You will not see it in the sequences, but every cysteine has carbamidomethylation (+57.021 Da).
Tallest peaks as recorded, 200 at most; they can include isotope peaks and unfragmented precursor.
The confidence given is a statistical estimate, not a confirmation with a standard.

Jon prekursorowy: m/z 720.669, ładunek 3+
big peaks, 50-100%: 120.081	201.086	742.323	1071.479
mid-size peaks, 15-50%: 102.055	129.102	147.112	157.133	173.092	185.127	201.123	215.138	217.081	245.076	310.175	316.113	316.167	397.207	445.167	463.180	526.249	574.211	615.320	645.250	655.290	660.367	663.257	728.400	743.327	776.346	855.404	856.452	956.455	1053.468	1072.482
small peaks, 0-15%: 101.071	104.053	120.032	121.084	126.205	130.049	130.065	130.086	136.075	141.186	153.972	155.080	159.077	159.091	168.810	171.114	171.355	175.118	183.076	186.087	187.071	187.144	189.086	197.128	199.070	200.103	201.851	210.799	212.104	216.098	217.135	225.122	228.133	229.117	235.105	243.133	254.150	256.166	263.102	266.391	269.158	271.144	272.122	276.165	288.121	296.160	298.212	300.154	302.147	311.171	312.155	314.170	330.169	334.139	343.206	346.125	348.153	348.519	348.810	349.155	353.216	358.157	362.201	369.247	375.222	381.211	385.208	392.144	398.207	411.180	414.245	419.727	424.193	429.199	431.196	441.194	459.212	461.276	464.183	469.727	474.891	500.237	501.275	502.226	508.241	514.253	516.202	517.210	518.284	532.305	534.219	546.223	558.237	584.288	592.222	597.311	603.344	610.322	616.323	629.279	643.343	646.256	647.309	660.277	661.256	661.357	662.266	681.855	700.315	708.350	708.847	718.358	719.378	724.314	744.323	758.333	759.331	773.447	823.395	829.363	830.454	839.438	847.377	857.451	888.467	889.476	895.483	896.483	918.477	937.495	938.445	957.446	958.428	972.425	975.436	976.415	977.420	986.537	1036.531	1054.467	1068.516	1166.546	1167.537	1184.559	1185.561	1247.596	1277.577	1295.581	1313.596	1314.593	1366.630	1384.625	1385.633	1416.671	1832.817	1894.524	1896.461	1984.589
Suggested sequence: Q(deam)AFDEAIAELDTLSEESYK
Estimated probability: 99%
Modifications: deamidation on Q1 | Chemical formula: C94H142N20O38 | Intensity explained: 61% | Cleavages seen: 17 of 18 | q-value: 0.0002 | Observed mass: 2158.985 Da | Order not fixed by the main ion series: Q1-A2
Peak annotations: 147.112 (y1) | 310.175 (y2) | 397.207 (y3) | 526.249 (y4) | 655.290 (y5) | 742.323 (y6) | 855.404 (y7) | 956.455 (y8) | 1071.479 (y9) | 1184.559 (y10) | 1313.596 (y11) | 201.086 (b2) | 348.153 (b3) | 463.180 (b4) | 592.222 (b5) | 663.257 (b6) | 776.346 (b7) | 847.377 (b8) | 976.415 (b9) | 129.102 (y1-H2O) | 130.086 (y1-NH3) | 508.241 (y4-H2O) | 724.314 (y6-H2O) | 938.445 (y8-H2O) | 469.727 (y8-H2O^2) | 1053.468 (y9-H2O) | 1166.546 (y10-H2O) | 1366.630 (y12-H2O) | 183.076 (b2-H2O) | 445.167 (b4-H2O) | 574.211 (b5-H2O) | 645.250 (b6-H2O) | 758.333 (b7-H2O) | 829.363 (b8-H2O) | 102.055 (a1) | 173.092 (a2) | 157.133 (internal AI-CO) | 185.127 (internal AI) | 187.144 (internal TL-CO) | 189.086 (internal DT-CO) | 197.128 (internal TL-H2O) | 199.070 (internal DT-H2O) | 201.123 (internal LS) | 215.138 (internal TL) | 217.081 (internal DT) | 225.122 (internal EL-H2O) | 229.117 (internal LD) | 235.105 (internal FD-CO) | 243.133 (internal EL) | 245.076 (internal DE) | 256.166 (internal AIA) | 263.102 (internal FD) | 296.160 (internal EAI-H2O) | 314.170 (internal EAI) | 316.113 (internal DEA) | 334.139 (internal AFD) | 346.125 (internal SEE) | 358.157 (internal ELD) | 385.208 (internal EAIA) | 392.144 (internal FDE) | 429.199 (internal DEAI) | 120.081 (immonium F) | 136.075 (immonium Y) | 121.084 (immonium F M+1) | 398.207 (y3 M+1) | 464.183 (b4 M+1) | 646.256 (b6-H2O M+1) | 743.327 (y6 M+1) | 759.331 (b7-H2O M+1) | 977.420 (b9 M+1) | 1054.467 (y9-H2O M+1) | 1072.482 (y9 M+1) | 1185.561 (y10 M+1) | 1314.593 (y11 M+1)

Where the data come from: Species of origin: Marchantia polymorpha. Sample conditions: run type: fraction series; material: thallus with rhizoids; pooled conditions: Tak-1, Tak-2, Mpfer-1, Mpmri-1; extract: strong cation exchange fractionation; fraction: SCX fraction 5. The digestion used trypsin. Acquired on Q Exactive Plus with HCD.